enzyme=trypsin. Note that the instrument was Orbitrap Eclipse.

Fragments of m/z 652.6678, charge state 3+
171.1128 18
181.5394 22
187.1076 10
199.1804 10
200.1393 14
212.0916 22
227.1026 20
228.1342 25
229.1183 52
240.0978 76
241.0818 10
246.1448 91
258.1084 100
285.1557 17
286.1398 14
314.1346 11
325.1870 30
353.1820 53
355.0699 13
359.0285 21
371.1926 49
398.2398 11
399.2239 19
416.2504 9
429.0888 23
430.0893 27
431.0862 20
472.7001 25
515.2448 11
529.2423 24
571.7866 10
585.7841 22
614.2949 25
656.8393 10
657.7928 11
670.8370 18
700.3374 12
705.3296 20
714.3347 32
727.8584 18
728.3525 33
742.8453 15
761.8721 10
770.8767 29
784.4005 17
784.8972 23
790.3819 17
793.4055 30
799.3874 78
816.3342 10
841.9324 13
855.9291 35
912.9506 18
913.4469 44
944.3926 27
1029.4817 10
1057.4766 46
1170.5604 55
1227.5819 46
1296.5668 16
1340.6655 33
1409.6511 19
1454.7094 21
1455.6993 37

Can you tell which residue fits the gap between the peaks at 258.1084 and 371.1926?
The spacing comes out at 113.0842. That corresponds to leucine or isoleucine (L/I), residue mass 113.0841.

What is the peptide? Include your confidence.
EQLPESAYMHQLLGLNL
How sure: 99%
Not ruled out: none

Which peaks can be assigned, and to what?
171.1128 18 int(LG)
181.5394 22 none
187.1076 10 none
199.1804 10 none
200.1393 14 none
212.0916 22 none
227.1026 20 int(PE)
228.1342 25 y2-H2O
229.1183 52 y2-NH3
240.0978 76 b2-H2O
241.0818 10 b2-NH3
246.1448 91 y2
258.1084 100 b2
285.1557 17 int(GLN)
286.1398 14 none
314.1346 11 int(PES)
325.1870 30 none
353.1820 53 b3-H2O
355.0699 13 none
359.0285 21 none
371.1926 49 b3
398.2398 11 y4-H2O
399.2239 19 y4-NH3
416.2504 9 y4
429.0888 23 none
430.0893 27 none
431.0862 20 none
472.7001 25 none
515.2448 11 none
529.2423 24 none
571.7866 10 none
585.7841 22 none
614.2949 25 none
656.8393 10 none
657.7928 11 b11++
670.8370 18 none
700.3374 12 none
705.3296 20 b12-H2O++
714.3347 32 b12++
727.8584 18 none
728.3525 33 none
742.8453 15 none
761.8721 10 b13-H2O++
770.8767 29 b13++
784.4005 17 y14-H2O++
784.8972 23 y14-NH3++
790.3819 17 b14-H2O++
793.4055 30 y14++
799.3874 78 b14++
816.3342 10 none
841.9324 13 none
855.9291 35 b15++
912.9506 18 b16++
913.4469 44 none
944.3926 27 none
1029.4817 10 none
1057.4766 46 none
1170.5604 55 none
1227.5819 46 none
1296.5668 16 b11-H2O
1340.6655 33 none
1409.6511 19 b12-H2O
1454.7094 21 none
1455.6993 37 none